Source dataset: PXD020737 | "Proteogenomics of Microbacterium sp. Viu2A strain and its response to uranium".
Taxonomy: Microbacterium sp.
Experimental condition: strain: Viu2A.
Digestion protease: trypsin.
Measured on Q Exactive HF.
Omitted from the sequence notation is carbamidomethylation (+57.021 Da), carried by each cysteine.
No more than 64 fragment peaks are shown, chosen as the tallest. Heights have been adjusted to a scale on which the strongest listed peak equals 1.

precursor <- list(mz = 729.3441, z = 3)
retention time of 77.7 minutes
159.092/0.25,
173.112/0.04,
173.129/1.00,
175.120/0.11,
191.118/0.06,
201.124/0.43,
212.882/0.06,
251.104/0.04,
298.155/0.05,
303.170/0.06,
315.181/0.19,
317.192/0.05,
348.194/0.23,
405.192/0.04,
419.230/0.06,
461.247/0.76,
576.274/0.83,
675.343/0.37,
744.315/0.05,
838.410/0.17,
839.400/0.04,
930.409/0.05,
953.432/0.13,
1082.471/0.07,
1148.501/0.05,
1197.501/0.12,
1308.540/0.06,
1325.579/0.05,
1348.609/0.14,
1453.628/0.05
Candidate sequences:
#1 SLFAWKQQDEDYVDGSAAR 0.99
Chemical formula: C96H140N26O33
Error: +1.3 ppm
Explained intensity: 91%
Backbone bonds with an ion: 14 of 18
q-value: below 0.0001
Source protein: Ketol-acid reductoisomerase (ilvC, A0ACD4B1R5)
Location: 324-342
Residues the ladder does not order: S1-L2, W5-K6, G15-S16
Peak labels:
a2 173.129
y6 576.274
y5 461.247
b2 201.124
y7 675.343
imm(W) 159.092
b3 348.194
WK internal 315.181
y8 838.410
b11 1348.609
y9 953.432
y11 1197.501
y1 175.120
y10 1082.471
b4 419.230
y12-NH3 1308.540
y13 1453.628
y12 1325.579
y3 317.192
FAW internal 405.192